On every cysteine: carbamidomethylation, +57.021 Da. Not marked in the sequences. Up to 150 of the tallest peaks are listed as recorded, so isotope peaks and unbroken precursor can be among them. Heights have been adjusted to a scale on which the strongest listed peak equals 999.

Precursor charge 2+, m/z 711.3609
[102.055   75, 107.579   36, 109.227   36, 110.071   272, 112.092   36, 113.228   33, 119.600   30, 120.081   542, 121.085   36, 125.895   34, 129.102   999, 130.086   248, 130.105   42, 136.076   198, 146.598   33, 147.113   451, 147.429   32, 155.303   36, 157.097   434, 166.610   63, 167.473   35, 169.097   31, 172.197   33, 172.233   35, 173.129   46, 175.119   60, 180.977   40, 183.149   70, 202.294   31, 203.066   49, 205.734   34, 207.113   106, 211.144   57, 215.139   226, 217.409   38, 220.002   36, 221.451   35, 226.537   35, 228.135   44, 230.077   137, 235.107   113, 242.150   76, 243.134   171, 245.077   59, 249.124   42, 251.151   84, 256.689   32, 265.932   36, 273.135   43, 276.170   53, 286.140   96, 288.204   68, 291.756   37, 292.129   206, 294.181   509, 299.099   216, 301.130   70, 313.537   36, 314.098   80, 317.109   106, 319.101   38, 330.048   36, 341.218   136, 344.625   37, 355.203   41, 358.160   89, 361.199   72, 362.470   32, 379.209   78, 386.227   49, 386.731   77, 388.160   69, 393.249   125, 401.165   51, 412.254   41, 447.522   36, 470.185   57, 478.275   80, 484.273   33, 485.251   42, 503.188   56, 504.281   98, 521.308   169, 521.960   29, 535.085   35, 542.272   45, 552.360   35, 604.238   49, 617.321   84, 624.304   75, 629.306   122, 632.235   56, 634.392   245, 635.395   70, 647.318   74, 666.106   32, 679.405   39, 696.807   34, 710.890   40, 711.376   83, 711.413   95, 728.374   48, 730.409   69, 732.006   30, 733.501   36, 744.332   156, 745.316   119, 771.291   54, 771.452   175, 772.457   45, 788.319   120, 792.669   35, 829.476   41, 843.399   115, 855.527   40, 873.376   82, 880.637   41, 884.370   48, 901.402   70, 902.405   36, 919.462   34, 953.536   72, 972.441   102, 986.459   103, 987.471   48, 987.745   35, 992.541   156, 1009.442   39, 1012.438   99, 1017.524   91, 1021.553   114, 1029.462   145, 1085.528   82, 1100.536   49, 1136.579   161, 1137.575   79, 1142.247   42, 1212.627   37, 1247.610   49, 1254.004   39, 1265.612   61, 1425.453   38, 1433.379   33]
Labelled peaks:
129.102 → a1
120.081 → immonium F
294.181 → y2
147.113 → y1
157.097 → b1
110.071 → immonium H
130.086 → y1-NH3
634.392 → y5
136.076 → immonium Y
771.452 → y6
521.308 → y4
1136.579 → y9
1029.462 → b8
341.218 → internal LQV
393.249 → y3
629.306 → b10-H2O²⁺
788.319 → b6
1021.553 → y8
1012.438 → b8-NH3
504.281 → y4-NH3
286.140 → b2
251.151 → internal HL
478.275 → internal HLQV
1137.575 → y9 13C
379.209 → internal HLQ
242.150 → internal LQ
624.304 → y10-H2O²⁺
102.055 → immonium E
635.395 → y5 13C
901.402 → b7
301.130 → internal YH
388.160 → internal SYH
1265.612 → y10
245.077 → internal ED
470.185 → b4-H2O
503.188 → internal DSYH
276.170 → y2-H2O
401.165 → b3
1247.610 → y10-H2O
203.066 → internal DS
386.227 → y6²⁺
772.457 → y6 13C
542.272 → internal YHLQ
228.135 → internal QV
273.135 → internal YH-CO
130.105 → a1 13C
902.405 → b7 13C
121.085 → immonium F 13C
Ranking:
1. [Carbamyl]-LEDSYHLQVFK	firm, 99%
PTMs: carbamylation on the N-terminus; Formula: C65H96N16O20; Theoretical neutral mass: 1420.6987 Da; Precursor error: +6.0 ppm; Order taken from the database: S4-Y5

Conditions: Organism(s): Homo sapiens. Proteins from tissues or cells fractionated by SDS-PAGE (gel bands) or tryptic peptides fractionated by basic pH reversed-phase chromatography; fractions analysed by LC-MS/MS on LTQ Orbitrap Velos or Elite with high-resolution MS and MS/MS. Sample details: clinical group: histologically normal; time: adult; material: lung; extract: basic reversed-phase peptide fractionation; method: basic reversed-phase fractionation, LTQ Orbitrap Velos; fraction: 22. Enzyme used for proteolysis: trypsin. Fragmentation type: HCD.